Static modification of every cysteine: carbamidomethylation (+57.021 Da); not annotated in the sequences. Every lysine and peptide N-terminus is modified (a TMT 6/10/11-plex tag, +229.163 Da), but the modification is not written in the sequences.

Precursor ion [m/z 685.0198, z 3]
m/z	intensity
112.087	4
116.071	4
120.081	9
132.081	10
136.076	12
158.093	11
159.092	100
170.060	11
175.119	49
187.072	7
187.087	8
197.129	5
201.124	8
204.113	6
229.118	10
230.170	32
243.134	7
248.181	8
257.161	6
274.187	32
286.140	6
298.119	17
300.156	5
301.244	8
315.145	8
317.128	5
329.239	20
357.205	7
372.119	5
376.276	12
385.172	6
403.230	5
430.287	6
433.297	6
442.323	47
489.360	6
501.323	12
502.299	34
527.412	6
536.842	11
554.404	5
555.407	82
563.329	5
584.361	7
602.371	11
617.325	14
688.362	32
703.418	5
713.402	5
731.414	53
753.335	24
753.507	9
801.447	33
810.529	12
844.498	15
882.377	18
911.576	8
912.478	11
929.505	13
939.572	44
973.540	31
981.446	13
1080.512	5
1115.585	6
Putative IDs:
  SLATELEVVEGMQFDR (99%)
Modified residues: only the fixed ones | Error: -1.2 ppm | Intensity explained: 31% | Backbone bonds with an ion: 10 of 15 | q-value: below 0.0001 | Taxon: Synechococcus sp. | Observed mass: 2052.038 Da | Stretches of unproven order: S1-L2, G11-D15
Peak identities: 731.41 is b5; 175.12 is y1; 230.17 is cleaved tag; 973.54 is b7; 753.34 is y6; 882.38 is y7; 844.50 is b6; 981.45 is y8; 501.32 is b3; 602.37 is b4; 158.09 is y1-NH3; 120.08 is immonium F; 584.36 is b4-H2O; 430.29 is b2; 286.14 is internal VEG; 1080.51 is y9; 703.42 is a5; 317.13 is internal GMQ; 713.40 is b5-H2O; 112.09 is immonium R-NH3
Likely co-fragmented peptide: VLLPTGEWQLADVEVR (3+), giving 274.19 is y2; 403.23 is y3; 442.32 is b2; 502.30 is y4; 555.41 is b3; 617.33 is y5; 688.36 is y6; 753.51 is b5; 801.45 is y7; 810.53 is b6; 929.51 is y8; 939.57 is b7; 1115.59 is y9

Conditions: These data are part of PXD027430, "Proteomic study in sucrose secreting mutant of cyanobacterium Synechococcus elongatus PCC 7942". Species sampled: Synechococcus elongatus PCC 7942 = FACHB-805. Protein pellets digested with trypsin in ammonium bicarbonate/trifluoroethanol after TCEP/iodoacetamide; C18 StageTip cleanup; TMT labelling, pooled, SepPak cleanup; nanoLC C18 125 min gradient; Q Exactive HF-X, top-10 HCD. The sample: strain: PCC 7942. The proteins had been digested by trypsin.